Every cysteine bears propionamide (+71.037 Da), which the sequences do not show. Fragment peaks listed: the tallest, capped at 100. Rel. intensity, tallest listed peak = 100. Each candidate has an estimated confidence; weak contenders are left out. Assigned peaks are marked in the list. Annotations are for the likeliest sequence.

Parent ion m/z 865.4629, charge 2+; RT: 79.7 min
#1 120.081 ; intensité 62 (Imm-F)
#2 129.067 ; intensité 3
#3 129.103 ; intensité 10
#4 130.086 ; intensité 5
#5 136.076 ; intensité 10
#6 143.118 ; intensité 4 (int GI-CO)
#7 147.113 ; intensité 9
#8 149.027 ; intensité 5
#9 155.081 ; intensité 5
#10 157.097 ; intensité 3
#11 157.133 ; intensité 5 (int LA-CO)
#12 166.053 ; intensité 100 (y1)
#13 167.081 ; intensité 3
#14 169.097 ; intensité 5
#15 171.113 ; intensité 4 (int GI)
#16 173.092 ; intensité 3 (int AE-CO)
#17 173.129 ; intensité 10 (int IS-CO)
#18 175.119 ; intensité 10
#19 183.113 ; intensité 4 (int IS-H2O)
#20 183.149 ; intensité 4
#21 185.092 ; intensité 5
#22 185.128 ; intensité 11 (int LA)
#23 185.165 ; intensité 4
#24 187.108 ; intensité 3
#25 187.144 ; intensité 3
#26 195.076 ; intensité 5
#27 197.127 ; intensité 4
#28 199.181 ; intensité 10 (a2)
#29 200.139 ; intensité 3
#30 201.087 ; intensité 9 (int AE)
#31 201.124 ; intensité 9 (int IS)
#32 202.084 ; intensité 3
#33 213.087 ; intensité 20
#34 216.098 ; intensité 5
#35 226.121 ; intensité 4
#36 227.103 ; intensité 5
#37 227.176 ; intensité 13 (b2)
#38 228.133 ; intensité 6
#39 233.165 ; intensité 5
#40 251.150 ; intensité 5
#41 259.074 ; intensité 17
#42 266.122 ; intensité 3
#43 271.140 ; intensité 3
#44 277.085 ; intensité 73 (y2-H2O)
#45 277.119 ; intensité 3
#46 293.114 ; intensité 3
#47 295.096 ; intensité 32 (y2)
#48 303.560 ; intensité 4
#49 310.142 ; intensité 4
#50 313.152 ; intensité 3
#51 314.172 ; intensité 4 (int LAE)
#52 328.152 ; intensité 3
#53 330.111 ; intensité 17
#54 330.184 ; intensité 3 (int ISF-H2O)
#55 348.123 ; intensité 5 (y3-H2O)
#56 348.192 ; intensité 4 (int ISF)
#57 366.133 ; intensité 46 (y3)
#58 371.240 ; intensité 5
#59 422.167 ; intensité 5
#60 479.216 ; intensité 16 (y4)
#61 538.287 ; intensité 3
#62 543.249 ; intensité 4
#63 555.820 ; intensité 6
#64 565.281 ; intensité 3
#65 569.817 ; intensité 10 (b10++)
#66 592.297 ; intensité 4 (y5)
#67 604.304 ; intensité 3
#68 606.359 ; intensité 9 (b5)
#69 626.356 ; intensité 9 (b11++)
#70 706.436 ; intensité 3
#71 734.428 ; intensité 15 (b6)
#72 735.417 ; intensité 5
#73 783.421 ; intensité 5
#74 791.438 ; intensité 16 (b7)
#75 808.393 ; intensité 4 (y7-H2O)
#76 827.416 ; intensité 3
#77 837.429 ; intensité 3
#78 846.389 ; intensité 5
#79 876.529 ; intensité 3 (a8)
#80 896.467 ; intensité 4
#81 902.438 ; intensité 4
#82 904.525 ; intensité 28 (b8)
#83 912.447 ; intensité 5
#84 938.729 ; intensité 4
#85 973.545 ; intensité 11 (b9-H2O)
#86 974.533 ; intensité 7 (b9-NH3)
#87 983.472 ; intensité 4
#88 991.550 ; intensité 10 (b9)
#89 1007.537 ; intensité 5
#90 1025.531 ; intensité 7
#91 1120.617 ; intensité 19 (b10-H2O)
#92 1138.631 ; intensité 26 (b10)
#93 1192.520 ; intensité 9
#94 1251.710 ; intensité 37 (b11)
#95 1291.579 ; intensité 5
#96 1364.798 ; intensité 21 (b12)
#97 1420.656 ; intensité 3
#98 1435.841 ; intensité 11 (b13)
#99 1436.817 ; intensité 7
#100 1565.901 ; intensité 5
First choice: LLIEHQGISFLLAEM[Oxidation] (near certain)
Matched intensity: 67%
Bonds covered: 11 of 14
Source protein: Medium-chain specific acyl-CoA dehydrogenase, mitochondrial (ACADM, Q3SZB4)
Species: Bos taurus
Neutral mass: 1728.911 Da
Specificity: one end was not made by the enzyme
Order not shown by the fragments: I3-H5

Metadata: The sample analysed here came from Bos taurus. Proteolysis was carried out with trypsin. Acquisition was done on Q Exactive HF.